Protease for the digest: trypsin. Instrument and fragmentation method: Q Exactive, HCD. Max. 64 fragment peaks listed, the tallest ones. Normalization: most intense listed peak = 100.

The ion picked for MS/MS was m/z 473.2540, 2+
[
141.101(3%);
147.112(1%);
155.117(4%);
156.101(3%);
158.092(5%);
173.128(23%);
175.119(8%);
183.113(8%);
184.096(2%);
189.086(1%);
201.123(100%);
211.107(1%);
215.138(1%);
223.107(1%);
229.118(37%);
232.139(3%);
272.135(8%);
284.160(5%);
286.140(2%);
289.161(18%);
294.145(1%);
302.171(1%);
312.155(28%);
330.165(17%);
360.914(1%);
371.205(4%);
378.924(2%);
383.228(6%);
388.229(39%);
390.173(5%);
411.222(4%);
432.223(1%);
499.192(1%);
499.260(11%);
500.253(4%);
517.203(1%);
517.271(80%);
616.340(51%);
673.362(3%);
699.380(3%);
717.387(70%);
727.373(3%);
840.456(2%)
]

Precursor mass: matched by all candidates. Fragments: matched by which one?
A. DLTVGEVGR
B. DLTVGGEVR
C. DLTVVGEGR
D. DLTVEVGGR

Which one? D, DLTVEVGGR. Match counts for b and y ions: 7 for A, 6 for B, 7 for C and 9 for D.

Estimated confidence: very high, 99%
Annotation: 175.119 y1 | 232.139 y2 | 289.161 y3 | 388.229 y4 | 517.271 y5 | 616.340 y6 | 717.387 y7 | 229.118 b2 | 330.165 b3 | 158.092 y1-NH3 | 272.135 y3-NH3 | 371.205 y4-NH3 | 499.260 y5-H2O | 699.380 y7-H2O | 211.107 b2-H2O | 312.155 b3-H2O | 411.222 b4-H2O | 201.123 a2 | 302.171 a3 | 215.138 int(LT) | 286.140 int(EVG)